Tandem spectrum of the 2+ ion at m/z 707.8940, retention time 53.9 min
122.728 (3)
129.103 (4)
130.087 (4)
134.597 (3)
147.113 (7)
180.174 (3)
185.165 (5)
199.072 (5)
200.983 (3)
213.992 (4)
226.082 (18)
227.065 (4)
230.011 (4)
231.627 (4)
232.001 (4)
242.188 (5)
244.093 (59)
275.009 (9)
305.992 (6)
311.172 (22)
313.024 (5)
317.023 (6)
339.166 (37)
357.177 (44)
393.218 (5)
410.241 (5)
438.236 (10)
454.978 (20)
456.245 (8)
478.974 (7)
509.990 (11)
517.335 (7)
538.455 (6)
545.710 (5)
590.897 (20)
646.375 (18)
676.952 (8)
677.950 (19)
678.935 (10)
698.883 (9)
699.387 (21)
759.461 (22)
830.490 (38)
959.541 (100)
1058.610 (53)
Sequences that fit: {"ENLVEALQ(+0.98)ELKK": "almost certain, 99%"}
PTMs: deamidation on Q8; Theoretical neutral mass: 1413.7715 Da; Precursor mass error: +1.4 ppm; Cleavages seen: 8 of 11; Source protein: Transcription elongation factor A N-terminal and central domain-containing protein 2 (TCEANC2, Q96MN5); Position in protein: 57-68; Organism: Homo sapiens; Neutral mass: 1413.773 Da
Fragment assignments: 129.103 y1-H2O, 130.087 y1-NH3, 147.113 y1, 226.082 b2-H2O, 227.065 b2-NH3, 242.188 LK internal, 244.093 b2, 339.166 b3-H2O, 357.177 b3, 438.236 b4-H2O, 456.245 b4, 517.335 y4, 646.375 y5, 698.883 precursor-H2O++, 759.461 y6, 830.490 y7, 959.541 y8, 1058.610 y9

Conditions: This sample is of Homo sapiens origin. Peptides were generated by digestion with trypsin. Peptides were fragmented with HCD.